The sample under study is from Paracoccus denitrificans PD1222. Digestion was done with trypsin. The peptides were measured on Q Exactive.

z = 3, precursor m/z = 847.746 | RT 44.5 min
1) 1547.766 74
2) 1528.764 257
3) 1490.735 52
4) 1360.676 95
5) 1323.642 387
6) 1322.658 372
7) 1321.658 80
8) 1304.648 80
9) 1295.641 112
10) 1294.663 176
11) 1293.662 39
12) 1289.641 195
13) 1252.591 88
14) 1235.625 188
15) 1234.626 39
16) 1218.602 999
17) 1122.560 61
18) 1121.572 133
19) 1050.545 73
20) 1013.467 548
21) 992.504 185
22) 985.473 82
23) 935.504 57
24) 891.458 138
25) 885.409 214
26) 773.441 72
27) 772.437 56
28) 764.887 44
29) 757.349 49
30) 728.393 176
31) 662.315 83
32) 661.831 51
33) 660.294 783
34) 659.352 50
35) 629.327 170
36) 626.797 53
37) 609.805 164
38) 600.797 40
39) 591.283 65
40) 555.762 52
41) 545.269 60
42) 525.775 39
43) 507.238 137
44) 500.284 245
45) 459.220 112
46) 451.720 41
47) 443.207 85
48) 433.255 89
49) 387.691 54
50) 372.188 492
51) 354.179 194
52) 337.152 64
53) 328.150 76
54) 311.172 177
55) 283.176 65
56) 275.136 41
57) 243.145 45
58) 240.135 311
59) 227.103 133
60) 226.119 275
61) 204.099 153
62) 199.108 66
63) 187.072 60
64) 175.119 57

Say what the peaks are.
y_1 = 175.12 | y_4 = 500.28 | y_5 = 629.33 | y_6 = 728.39 | y_7 = 891.46 | y_8 = 992.50 | y_10 = 1218.60 | y_10²⁺ = 609.81 | y_11 = 1289.64 | y_12 = 1360.68 | y_14 = 1528.76 | y_14²⁺ = 764.89 | b_5 = 545.27 | b_6 = 660.29 | b_7 = 757.35 | b_8 = 885.41 | b_8²⁺ = 443.21 | b_9 = 1013.47 | b_9²⁺ = 507.24 | b_10²⁺ = 555.76 | b_11²⁺ = 591.28 | b_12 = 1252.59 | b_12²⁺ = 626.80 | b_13 = 1323.64 | b_13²⁺ = 662.32 | y_10-H2O²⁺ = 600.80 | a_9 = 985.47 | a_13 = 1295.64 | internal EG = 187.07 | internal PE-CO = 199.11 | internal PQ = 226.12 | internal PE = 227.10 | internal PAA = 240.14 | internal PAAA = 311.17 | internal PET = 328.15 | internal PQQ = 354.18

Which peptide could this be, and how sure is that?
  RTEGTDPQQPAAAPETYVEPVER, probability 99%